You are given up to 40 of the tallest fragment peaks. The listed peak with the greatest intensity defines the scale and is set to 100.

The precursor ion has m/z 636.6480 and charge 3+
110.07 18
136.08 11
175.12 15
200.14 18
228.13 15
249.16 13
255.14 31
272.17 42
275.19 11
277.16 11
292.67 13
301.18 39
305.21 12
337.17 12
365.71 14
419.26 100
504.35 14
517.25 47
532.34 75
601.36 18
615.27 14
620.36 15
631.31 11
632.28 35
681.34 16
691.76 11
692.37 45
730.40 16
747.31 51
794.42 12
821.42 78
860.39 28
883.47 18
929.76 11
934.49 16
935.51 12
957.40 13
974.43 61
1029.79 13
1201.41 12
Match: (tmtpro)-NLC(cam)EININ(deam)DNMPR 99%
Formula: C72[13C]7H131N21[15N]2O27S2; Error: +1.0 ppm; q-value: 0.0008; Taxon: Homo sapiens; Order not shown by the fragments: N10-M11
Explained peaks: [(175.12, "y(1)"), (200.14, "internal IN-CO"), (228.13, "internal IN"), (255.14, "y(2)-NH3"), (272.17, "y(2)"), (305.21, "tag ion"), (419.26, "b(1)"), (504.35, "a(2)"), (517.25, "y(4)"), (532.34, "b(2)"), (632.28, "y(5)"), (692.37, "b(3)"), (747.31, "y(6)"), (821.42, "b(4)"), (860.39, "y(7)"), (934.49, "b(5)"), (957.40, "y(8)-NH3"), (974.43, "y(8)")]

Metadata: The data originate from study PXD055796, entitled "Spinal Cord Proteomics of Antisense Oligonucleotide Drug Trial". Species sampled: Homo sapiens. Sample conditions: run type: fraction series; material: spinal cord tissue; extract: high-pH reversed-phase peptide fraction; fraction: 58. Protease: trypsin. Fragmentation was carried out by HCD, with Orbitrap Astral as the instrument.